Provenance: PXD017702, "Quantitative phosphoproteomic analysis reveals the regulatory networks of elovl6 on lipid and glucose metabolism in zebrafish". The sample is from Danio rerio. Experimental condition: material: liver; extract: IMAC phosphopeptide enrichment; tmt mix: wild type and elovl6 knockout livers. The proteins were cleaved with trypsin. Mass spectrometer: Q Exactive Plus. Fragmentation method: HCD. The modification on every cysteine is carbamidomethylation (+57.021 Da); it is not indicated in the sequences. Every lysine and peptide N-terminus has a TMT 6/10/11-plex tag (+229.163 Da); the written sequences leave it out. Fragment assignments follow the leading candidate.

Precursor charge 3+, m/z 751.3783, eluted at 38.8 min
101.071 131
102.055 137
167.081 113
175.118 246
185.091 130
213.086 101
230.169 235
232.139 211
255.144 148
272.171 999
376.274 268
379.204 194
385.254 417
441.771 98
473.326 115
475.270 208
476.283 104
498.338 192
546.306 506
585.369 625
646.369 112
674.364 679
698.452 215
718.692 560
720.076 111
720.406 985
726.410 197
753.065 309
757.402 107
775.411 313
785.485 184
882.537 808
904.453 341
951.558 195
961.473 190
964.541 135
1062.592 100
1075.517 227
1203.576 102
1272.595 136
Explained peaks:
* 175.118 = y(1)
* 272.171 = y(2)
* 385.254 = y(3)
* 498.338 = y(4)
* 585.369 = y(5)
* 698.452 = y(6)
* 785.485 = y(7)
* 882.537 = y(8)
* 441.771 = y(8)++
* 475.270 = b(3)
* 546.306 = b(4)
* 674.364 = b(5)
* 775.411 = b(6)
* 904.453 = b(7)
* 961.473 = b(8)
* 1075.517 = b(9)
* 1203.576 = b(10)
* 255.144 = y(2)-NH3
* 951.558 = y(9)-H3PO4
* 476.283 = y(9)-H3PO4++
* 757.402 = b(6)-H2O
* 1272.595 = b(11)-H3PO4
* 646.369 = a(5)
* 167.081 = PS-H2O internal
* 185.091 = PS internal
* 101.071 = imm Q
* 102.055 = imm E
* 230.169 = intact tag
Potential peptides:
  GTSAQTEGNQS[Phospho]PSLSLLPR - 0.99
Modifications: phosphorylation on S11
Chemical formula: C88[13C]4H156N26[15N]O36P
Monoisotopic mass: 2251.1048 Da
Error: +3.6 ppm
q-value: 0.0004
Protein: Rho guanine nucleotide exchange factor 18 isoform X1 (arhgef18b, A0AB32TGC8)
Residues: 1075-1093
Order taken from the database: G1-S3